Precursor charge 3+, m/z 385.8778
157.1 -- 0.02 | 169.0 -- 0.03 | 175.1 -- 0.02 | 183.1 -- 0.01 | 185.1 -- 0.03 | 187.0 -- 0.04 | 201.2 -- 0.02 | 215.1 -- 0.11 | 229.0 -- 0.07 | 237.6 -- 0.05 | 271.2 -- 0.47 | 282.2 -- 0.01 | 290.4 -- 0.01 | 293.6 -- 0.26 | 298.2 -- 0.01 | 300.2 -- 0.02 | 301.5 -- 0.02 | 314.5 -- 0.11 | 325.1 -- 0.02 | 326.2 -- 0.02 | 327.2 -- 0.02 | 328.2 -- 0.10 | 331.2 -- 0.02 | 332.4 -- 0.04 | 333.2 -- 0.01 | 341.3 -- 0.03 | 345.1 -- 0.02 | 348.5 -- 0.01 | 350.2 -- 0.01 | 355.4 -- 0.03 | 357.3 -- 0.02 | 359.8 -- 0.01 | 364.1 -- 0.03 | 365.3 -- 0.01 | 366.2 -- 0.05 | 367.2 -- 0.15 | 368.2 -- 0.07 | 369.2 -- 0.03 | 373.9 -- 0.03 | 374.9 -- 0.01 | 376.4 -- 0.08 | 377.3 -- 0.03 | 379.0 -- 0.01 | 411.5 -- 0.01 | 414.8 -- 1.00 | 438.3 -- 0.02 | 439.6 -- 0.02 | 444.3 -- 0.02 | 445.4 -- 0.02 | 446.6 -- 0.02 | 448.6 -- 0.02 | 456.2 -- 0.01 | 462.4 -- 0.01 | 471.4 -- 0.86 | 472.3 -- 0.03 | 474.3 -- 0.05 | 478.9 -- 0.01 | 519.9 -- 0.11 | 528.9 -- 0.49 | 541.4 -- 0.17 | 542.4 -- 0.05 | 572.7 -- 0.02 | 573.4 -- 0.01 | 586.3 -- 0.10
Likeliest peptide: VDLPEKPMAR
Chance of being right: 0.99
Alternative assignments: none in contention
Modified residues: none; Chemical formula: C50H86N14O15S; Calculated mass: 1154.6118 Da; Explained intensity: 56%; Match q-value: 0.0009
Fragment ions:
157.1 y1-H2O
187.0 a2
215.1 b2
314.5 y8+++
328.2 b3
366.2 y6++
414.8 y7++
471.4 y8++
474.3 y4
519.9 y9-H2O++
528.9 y9++

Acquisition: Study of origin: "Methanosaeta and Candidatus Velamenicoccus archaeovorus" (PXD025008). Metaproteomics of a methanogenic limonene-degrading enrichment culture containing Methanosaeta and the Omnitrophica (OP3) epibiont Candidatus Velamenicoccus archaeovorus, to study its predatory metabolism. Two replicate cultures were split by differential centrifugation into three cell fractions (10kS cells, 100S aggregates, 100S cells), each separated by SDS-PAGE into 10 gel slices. Sample conditions: run type: fraction series; organism: Methanosaeta and Candidatus Velamenicoccus archaeovorus (enrichment culture); material: cells; medium: methanogenic medium with limonene as carbon source; extract: 10 000 S pellet (10kS cells); fraction: gel slice 01. Cleaved with trypsin. These are CID spectra acquired on LTQ Orbitrap Velos. Low-resolution MS/MS; allow 0.5 m/z on fragment masses.